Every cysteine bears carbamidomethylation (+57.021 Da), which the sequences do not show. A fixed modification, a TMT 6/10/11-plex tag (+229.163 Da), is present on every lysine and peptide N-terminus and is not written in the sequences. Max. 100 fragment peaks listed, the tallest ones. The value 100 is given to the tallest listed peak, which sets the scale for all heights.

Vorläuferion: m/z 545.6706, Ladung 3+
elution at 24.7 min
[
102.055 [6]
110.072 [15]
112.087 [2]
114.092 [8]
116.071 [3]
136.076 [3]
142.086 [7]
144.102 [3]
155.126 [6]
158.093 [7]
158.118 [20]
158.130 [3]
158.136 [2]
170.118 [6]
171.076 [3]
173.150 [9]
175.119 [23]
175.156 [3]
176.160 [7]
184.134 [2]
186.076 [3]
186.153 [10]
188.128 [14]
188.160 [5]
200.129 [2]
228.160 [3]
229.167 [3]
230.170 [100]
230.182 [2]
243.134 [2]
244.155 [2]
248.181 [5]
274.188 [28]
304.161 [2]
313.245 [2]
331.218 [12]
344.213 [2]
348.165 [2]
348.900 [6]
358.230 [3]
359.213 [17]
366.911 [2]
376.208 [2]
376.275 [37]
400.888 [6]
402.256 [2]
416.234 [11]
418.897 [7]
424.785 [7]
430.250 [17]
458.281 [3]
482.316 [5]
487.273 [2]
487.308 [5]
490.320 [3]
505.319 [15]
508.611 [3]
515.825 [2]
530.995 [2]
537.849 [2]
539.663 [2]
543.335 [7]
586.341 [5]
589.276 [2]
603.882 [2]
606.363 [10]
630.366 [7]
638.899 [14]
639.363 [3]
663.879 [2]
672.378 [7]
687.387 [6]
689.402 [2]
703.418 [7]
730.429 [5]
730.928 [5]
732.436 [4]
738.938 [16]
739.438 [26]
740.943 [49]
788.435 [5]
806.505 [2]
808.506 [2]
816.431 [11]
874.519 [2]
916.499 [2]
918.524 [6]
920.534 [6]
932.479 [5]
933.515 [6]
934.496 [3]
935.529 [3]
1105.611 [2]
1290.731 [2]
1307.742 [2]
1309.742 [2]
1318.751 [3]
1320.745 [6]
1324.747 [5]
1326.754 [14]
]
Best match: EALEKTEK 99%
Elemental formula: C64[13C]12H130N13[15N]3O22; Monoisotopic mass: 1633.9859 Da; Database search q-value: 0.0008; Species: Mus musculus
Identified fragments:
- 102.06: imm E
- 230.17: whole tag
- 244.16: y2-H2O++
- 331.22: a1
- 359.21: b1
- 376.28: y1
- 402.26: a2
- 430.25: b2
- 482.32: y4++
- 487.31: y2-H2O
- 505.32: y2
- 539.66: precursor-H2O+++
- 543.34: b3
- 606.36: y3
- 630.37: b7++
- 638.90: y7++
- 672.38: b4

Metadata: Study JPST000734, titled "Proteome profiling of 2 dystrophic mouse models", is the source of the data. Organism(s): Mus musculus. Recorded for this sample: strain: C57BL/6 background; material: tibialis anterior muscle; health: mixed: healthy and Duchenne muscular dystrophy models; time: 16 weeks of age; multiplexed genotypes: wild type, mdx, mdx52 (3 mice each); fraction: IEF fraction 69. The proteins had been digested by trypsin. Fragment spectra were generated by HCD and measured on Q Exactive.